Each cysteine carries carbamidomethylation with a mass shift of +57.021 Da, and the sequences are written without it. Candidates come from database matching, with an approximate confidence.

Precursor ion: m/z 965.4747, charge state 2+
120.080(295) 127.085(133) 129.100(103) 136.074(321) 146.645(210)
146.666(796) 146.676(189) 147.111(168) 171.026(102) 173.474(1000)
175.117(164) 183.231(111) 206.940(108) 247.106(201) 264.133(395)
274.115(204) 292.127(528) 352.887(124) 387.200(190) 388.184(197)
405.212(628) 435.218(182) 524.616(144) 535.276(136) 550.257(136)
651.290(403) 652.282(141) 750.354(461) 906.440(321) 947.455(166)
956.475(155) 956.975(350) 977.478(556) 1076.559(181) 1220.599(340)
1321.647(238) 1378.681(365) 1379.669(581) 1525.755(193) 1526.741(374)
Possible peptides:
* QYLFGTGSVAGVVTDSNSK | fairly high
PTMs: none
Elemental formula: C84H132N22O30
Theoretical neutral mass: 1928.9480 Da
Error: -6.8 ppm
Explained intensity: 60%
Precursor neutral mass: 1928.935 Da
Order not fixed by the main ion series: Q1-Y2, G7-S8, G11-V12, S16-S18
Annotation:
120.080(295)(imm F) 127.085(133)(?) 129.100(103)(y1-18) 136.074(321)(imm Y) 146.645(210)(?)
146.666(796)(?) 146.676(189)(?) 147.111(168)(y1) 171.026(102)(?) 173.474(1000)(?)
175.117(164)(?) 183.231(111)(?) 206.940(108)(?) 247.106(201)(?) 264.133(395)(a2)
274.115(204)(b2-18) 292.127(528)(b2) 352.887(124)(?) 387.200(190)(b3-18) 388.184(197)(b3-17)
405.212(628)(b3) 435.218(182)(y4) 524.616(144)(?) 535.276(136)(?) 550.257(136)(y5)
651.290(403)(y6) 652.282(141)(?) 750.354(461)(y7) 906.440(321)(y9) 947.455(166)(?)
956.475(155)(prec-18^2) 956.975(350)(prec-17^2) 977.478(556)(y10) 1076.559(181)(y11) 1220.599(340)(y13)
1321.647(238)(y14) 1378.681(365)(y15) 1379.669(581)(?) 1525.755(193)(y16) 1526.741(374)(?)

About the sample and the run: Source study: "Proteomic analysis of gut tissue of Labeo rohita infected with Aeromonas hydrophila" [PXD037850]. Species sampled: Labeo rohita. Sample conditions: material: intestine tissue; treatment: vehicle (PBS injection); time: 48 hours post infection. enzyme=trypsin. Instrument: Orbitrap Fusion, HCD.